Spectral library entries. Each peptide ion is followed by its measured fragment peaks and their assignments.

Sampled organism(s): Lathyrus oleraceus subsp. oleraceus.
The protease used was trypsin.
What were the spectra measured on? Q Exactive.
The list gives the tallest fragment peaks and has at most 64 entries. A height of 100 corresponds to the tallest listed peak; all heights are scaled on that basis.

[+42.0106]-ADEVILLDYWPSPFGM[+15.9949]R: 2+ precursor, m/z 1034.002
114.055(6) (b1); 119.078(2); 133.391(2); 136.075(2) (imm Y); 158.046(2); 158.092(3) (y1-NH3); 167.581(2); 175.119(4) (y1); 184.576(3); 187.721(3);
205.128(2); 217.134(5) (internal PF-CO); 229.082(24) (b2); 230.170(4); 245.077(55) (internal DE); 245.129(4) (internal PF); 246.984(3); 256.575(4); 302.150(3) (internal PFG); 316.150(3);
317.175(5); 330.129(8) (a3); 342.203(6) (internal EVI); 344.145(7) (internal DEV); 358.102(5); 358.124(100) (b3); 385.186(4); 385.624(3); 429.198(9) (a4); 439.181(5) (b4-H2O);
457.193(98) (b4); 499.267(5); 523.024(5); 542.273(10); 559.299(7) (y5-CH4SO); 570.278(23) (b5); 612.940(3); 661.962(5); 683.357(4) (b6); 726.356(5);
743.382(43) (y7-CH4SO); 801.562(6); 807.386(6) (y7); 864.609(6); 892.147(5); 929.459(11) (y8-CH4SO); 1092.527(24) (y9-CH4SO); 1207.550(11) (y10-CH4SO); 1208.570(7); 1320.643(7) (y11-CH4SO);
2091.157(9)
Estimated confidence: 99%

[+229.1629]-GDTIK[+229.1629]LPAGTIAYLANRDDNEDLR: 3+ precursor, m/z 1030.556
136.076(3) (imm Y); 156.115(6); 158.092(5) (y1-NH3); 158.133(3); 175.119(32) (y1); 230.170(34) (cleaved tag); 253.247(58); 255.253(49); 257.262(44); 259.268(33);
270.193(2) (y2-H2O); 271.176(7) (y2-NH3); 287.192(3) (b1); 288.203(100) (y2); 309.156(3); 330.233(4); 350.123(3); 402.218(22) (b2); 473.310(3); 475.273(4) (a3);
487.275(2); 503.267(12) (b3); 511.284(2) (internal PAGTIA); 529.852(2); 572.397(5) (internal TIK[+229.1629]); 588.355(5) (a4); 598.343(3) (b4-H2O); 613.897(4); 616.352(7) (b4); 628.395(3);
629.289(3) (y5-NH3); 633.376(4); 646.314(14) (y5); 656.406(8) (b9++); 661.945(3); 684.918(4); 685.476(2); 692.931(3); 697.924(3) (b10-H2O++); 749.474(3);
753.198(2); 761.343(8) (y6); 818.491(3); 864.611(3); 915.503(3); 932.577(3); 973.609(26) (b5); 1002.494(5) (y18++); 1014.468(3) (y8-H2O); 1025.219(4);
1025.891(3); 1086.693(18) (b6); 1160.576(3); 1214.677(3); 1223.177(4); 1318.644(3); 1412.855(17) (b10); 1467.828(3); 1548.714(4); 1596.973(11) (b12);
1716.785(4); 1829.867(4); 2407.648(4); 2801.466(8)
Estimated confidence: 99%

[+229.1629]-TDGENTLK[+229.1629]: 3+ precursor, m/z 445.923
110.072(3); 112.112(2); 136.039(3); 141.139(2); 153.066(3); 157.097(3); 169.134(2); 170.092(2); 171.076(4); 173.150(5);
181.061(2); 186.153(2); 187.071(2) (internal GE); 187.144(5); 197.129(2); 198.087(3); 219.113(2); 226.082(2); 230.170(33) (cleaved tag); 248.181(3);
253.242(31); 253.254(31); 255.249(29); 255.261(15); 257.255(12); 257.268(12); 259.262(7); 261.269(7); 287.192(2) (y3-NH3++); 303.223(4) (a1);
313.244(8); 315.259(2); 331.218(10) (b1); 331.254(3); 343.254(2); 348.244(2); 351.311(2); 359.249(3) (y1-NH3); 374.260(3); 375.273(3);
376.276(100) (y1); 386.259(4); 428.234(2) (b2-H2O); 457.261(3); 475.272(3) (a3); 485.255(3) (b3-H2O); 489.360(33) (y2); 503.266(37) (b3); 515.339(4); 515.375(3);
518.278(2); 590.407(5) (y3); 604.314(28) (a4); 614.298(2) (b4-H2O); 631.326(2); 632.309(38) (b4); 641.420(5); 649.335(5); 701.331(3); 718.357(6) (a5);
746.352(21) (b5); 786.383(3); 819.405(3); 829.388(5) (b6-H2O)
Estimated confidence: 99%